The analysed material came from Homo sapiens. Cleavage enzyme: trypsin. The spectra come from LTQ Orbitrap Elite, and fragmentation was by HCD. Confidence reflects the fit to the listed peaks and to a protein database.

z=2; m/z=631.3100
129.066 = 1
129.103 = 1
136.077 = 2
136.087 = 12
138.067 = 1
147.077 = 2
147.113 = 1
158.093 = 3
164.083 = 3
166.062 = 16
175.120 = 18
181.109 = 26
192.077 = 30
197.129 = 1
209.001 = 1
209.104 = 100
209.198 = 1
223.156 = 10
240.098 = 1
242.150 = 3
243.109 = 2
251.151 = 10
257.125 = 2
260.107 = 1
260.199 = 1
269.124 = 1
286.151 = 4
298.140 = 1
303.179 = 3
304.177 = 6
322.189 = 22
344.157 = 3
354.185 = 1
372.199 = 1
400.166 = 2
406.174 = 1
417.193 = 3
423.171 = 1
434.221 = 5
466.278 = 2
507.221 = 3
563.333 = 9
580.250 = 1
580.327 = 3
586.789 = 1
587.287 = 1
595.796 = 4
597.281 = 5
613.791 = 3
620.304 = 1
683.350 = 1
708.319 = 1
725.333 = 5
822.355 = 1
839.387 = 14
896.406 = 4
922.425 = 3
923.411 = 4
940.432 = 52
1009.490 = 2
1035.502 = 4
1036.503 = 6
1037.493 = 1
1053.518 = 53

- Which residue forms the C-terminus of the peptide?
  Arginine, written R.

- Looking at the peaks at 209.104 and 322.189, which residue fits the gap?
  The gap comes to 113.085. The residue that fits is leucine or isoleucine (L/I), residue mass 113.084.

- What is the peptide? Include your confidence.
  AHLTNQYMQR
Posterior probability: 99%
Runners-up: none

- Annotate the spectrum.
  immonium Y 136.077, y1-NH3 158.093, y1 175.120, a2 181.109, b2 209.104, HL-CO internal 223.156, NQ internal 243.109, HL internal 251.151, MQ internal 260.107, y2-NH3 286.151, y2 303.179, b3-H2O 304.177, b3 322.189, TNQ internal 344.157, NQY internal 406.174, y3-NH3 417.193, QYM internal 423.171, y3 434.221, TNQY internal 507.221, y4-NH3 580.250, y9-H2O++ 586.789, y9-H2O++ M+1 587.287, y9++ 595.796, y4 597.281, y5-NH3 708.319, y6-NH3 822.355, y6 839.387, y7-H2O 922.425, y7-NH3 923.411, y7 940.432, y8-H2O 1035.502, y8-NH3 1036.503, y8 1053.518

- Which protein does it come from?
  Polyadenylate-binding protein 1 (PABPC1, P11940), residues 376 to 385 (not unique: other genes encoding it, 1).

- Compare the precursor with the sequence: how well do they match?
  The calculated m/z is 631.3089, so the error is +1.7 ppm.

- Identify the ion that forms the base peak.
  Peak m/z 209.104 -> b2: the first 2 residues (AH), charge 1+.

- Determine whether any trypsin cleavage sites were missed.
  Zero missed sites.